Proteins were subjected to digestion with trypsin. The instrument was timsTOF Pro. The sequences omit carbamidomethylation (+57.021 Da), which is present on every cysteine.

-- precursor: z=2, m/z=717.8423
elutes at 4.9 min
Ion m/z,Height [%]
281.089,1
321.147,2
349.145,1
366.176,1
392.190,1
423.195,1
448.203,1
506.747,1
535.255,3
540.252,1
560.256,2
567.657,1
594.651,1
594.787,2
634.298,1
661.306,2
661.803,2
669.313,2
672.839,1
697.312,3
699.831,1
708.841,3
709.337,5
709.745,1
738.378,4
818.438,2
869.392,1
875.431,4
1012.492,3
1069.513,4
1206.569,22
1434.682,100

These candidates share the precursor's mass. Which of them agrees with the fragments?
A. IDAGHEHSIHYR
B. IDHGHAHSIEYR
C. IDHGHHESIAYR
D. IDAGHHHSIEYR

(C)
The counts of b and y ions that match are 2 for A, 10 for B, 12 for C and 2 for D.

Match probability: 99%
Matched peaks:
738.378 y(6)
875.431 y(7)
1012.492 y(8)
506.747 y(8) 2+
1069.513 y(9)
535.255 y(9) 2+
1206.569 y(10)
661.306 y(11) 2+
366.176 b(3)
423.195 b(4)
560.256 b(5)
697.312 b(6)
392.190 y(3)-NH3
594.787 y(10)-H2O 2+
540.252 b(10)-H2O 2+
669.313 a(6)
708.841 precursor-H2O 2+
709.337 precursor-NH3 2+
1434.682 precursor
661.803 y(11) 2+ iso1